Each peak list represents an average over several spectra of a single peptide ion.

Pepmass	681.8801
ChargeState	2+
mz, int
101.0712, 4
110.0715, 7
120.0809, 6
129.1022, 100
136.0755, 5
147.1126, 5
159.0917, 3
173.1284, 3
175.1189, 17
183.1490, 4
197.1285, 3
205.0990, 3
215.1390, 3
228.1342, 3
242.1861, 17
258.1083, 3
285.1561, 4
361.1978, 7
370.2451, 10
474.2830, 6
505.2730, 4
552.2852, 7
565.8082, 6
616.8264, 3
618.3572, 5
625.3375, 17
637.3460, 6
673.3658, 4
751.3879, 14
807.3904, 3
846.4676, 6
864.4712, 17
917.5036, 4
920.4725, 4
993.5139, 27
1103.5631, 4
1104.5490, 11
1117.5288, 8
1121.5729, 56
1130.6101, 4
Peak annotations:
175.1189: y1
361.1978: y2
474.2830: y3
637.3460: y4
751.3879: y5
864.4712: y6
993.5139: y7
1121.5729: y8
625.3375: y9 2+
242.1861: b2
370.2451: b3
1103.5631: y8-H2O
1104.5490: y8-NH3
552.2852: y8-H2O 2+
616.8264: y9-NH3 2+
673.3658: parent-NH3 2+
228.1342: int. LN
258.1083: int. QE
101.0712: Imm-Q
136.0755: Imm-Y
159.0917: Imm-W
Assignment: LKQELNYLWR 99%
Modified residues: none | Chemical formula: C64H99N17O16 | Intensity explained: 57% | Bond coverage: 9 of 9 | Protein: Transcription elongation factor GreB (greB, P30128) | Position in protein: 14-23 | Organism: Escherichia coli | Residues whose order the peaks leave open: none

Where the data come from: Sample: Escherichia coli. Precursor fragmentation: HCD.